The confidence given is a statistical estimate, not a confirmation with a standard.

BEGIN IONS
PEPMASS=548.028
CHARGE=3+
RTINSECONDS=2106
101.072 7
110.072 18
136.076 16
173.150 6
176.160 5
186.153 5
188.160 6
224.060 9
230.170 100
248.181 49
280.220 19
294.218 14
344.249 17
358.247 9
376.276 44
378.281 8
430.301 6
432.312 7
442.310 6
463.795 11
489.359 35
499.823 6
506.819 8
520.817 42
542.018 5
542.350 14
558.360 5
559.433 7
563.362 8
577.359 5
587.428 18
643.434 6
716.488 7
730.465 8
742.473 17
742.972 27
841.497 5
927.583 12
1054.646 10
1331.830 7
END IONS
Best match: [TMT6plex]-K[TMT6plex]QPNNILK[TMT6plex]
Certainty: 99%
Modifications: a TMT 6/10/11-plex tag on the N-terminus, a TMT 6/10/11-plex tag on K1 and a TMT 6/10/11-plex tag on K8; Chemical formula: C66[13C]12H135N16[15N]3O18; Calculated monoisotopic mass: 1641.0546 Da; Share of listed intensity explained: 54%; Cleavages seen: 6 of 7; Taxon: Mus musculus
Labelled peaks:
mz,ion
376.276,y1
489.359,y2
716.488,y4
927.583,y6
587.428,b1
294.218,b1²⁺
358.247,b2²⁺
463.795,b4²⁺
520.817,b5²⁺
577.359,b6²⁺
559.433,a1
542.018,precursor-H2O³⁺
542.350,precursor-NH3³⁺
101.072,imm. Q
230.170,cleaved tag

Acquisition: Material from Mus musculus was analysed. Experimental condition: strain: C57BL/6J; material: heart left ventricle. Proteins were proteolysed with trypsin. Data were collected with HCD fragmentation on Q Exactive.